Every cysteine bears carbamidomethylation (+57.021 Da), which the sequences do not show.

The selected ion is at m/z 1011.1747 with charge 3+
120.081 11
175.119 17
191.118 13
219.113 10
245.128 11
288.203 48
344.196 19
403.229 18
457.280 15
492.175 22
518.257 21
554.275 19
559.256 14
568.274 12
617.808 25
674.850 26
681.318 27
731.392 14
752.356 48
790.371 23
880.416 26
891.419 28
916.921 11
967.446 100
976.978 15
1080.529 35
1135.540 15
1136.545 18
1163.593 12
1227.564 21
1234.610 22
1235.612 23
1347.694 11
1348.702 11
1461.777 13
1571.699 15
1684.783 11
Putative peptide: AFADKKETPFVLIDTQM[+15.9949]ISQAYDDLR
Posterior probability: 0.99
Lower-ranked matches: n/a
Elemental formula: C135H211N33O44S; Intensity explained: 61%; Neutral mass: 3030.502 Da; Residues whose order the peaks leave open: A1-F2, A3-L12, D14-Q16
Explained peaks:
175.119	y1
288.203	y2
403.229	y3
518.257	y4
681.318	y5
752.356	y6
880.416	y7
967.446	y8
1080.529	y9
1227.564	y10
1571.699	y13
1684.783	y14
219.113	b2
191.118	a2
245.128	internal-PF
344.196	internal-PFV
457.280	internal-PFVL
492.175	internal-DTQM[+15.9949]
120.081	immonium F

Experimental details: Digested with trypsin. Spectra from Orbitrap Astral.